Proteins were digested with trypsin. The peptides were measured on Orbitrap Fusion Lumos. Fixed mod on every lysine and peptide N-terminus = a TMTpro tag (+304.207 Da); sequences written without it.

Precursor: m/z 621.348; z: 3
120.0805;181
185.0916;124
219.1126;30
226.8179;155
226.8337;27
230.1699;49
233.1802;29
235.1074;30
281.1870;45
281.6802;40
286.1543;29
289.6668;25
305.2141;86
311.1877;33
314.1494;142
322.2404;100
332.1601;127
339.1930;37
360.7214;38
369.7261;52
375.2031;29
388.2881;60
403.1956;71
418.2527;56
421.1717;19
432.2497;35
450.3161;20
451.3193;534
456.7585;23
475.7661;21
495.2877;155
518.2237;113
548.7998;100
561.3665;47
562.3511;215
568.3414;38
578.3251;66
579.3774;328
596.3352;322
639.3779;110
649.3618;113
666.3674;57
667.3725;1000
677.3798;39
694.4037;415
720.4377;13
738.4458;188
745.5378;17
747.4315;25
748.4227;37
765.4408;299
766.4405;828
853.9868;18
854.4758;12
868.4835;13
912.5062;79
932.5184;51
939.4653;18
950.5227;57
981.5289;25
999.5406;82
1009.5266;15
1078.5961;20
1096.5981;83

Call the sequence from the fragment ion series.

The uncharged mass of the precursor at m/z 621.348 (3+) is 1861.022 Da.

The y-ion series, read from the C-terminus, with a start of 19.018 (water plus a proton):
y1 451.3193: +432.3015 = K(+304.21)
y2 579.3774: +128.0581 = Q
y3 694.4037: +115.0263 = D
y4 765.4408: +71.0371 = A
y5 912.5062: +147.0654 = F
y6 999.5406: +87.0344 = S
y7 1096.5981: +97.0575 = P
Final y -> MH+: 765.43 = residues not identified by this step

b ladder, starting at 1.007 for a proton, read from the N-terminus:
b1 495.2877: +494.2804 = W(+3.99) with the terminal +304.21
b2 596.3352: +101.0475 = T
b3 667.3725: +71.0373 = A
b4 766.4405: +99.0680 = V
b6 950.5227: +184.0822 = a gap, perhaps P + S

Peptide match W[+3.9949]TAVPSFADQK; calc. mass 1861.023 Da.

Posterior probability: 90%
Peak labels: y1 +K at 451.3193, y2 +Q at 579.3774, y3 +D at 694.4037, y4 +A at 765.4408, y5 +F at 912.5062, y5 2+ at 456.7585, y6 +S at 999.5406, y7 +P at 1096.5981, y7 2+ at 548.7998, b1 +W[+3.9949] at 495.2877, b2 +T at 596.3352, b3 +A at 667.3725, b4 +V at 766.4405, b6 +PS at 950.5227, y2-H2O at 561.3665, y2-NH3 at 562.3511, y2-NH3 2+ at 281.6802, y3-NH3 at 677.3798, y3-NH3 2+ at 339.1930, y4-H2O at 747.4315, y6-H2O at 981.5289, b2-H2O at 578.3251, b3-H2O at 649.3618, b4-H2O at 748.4227, b6-H2O at 932.5184, a2 at 568.3414, a3 at 639.3779, a4 at 738.4458, PS internal at 185.0916, FA internal at 219.1126, SF internal at 235.1074, PSF-H2O internal at 314.1494, PSF internal at 332.1601, PSFA internal at 403.1956, SFAD internal at 421.1717, PSFAD internal at 518.2237, Imm-F at 120.0805, whole tag at 305.2141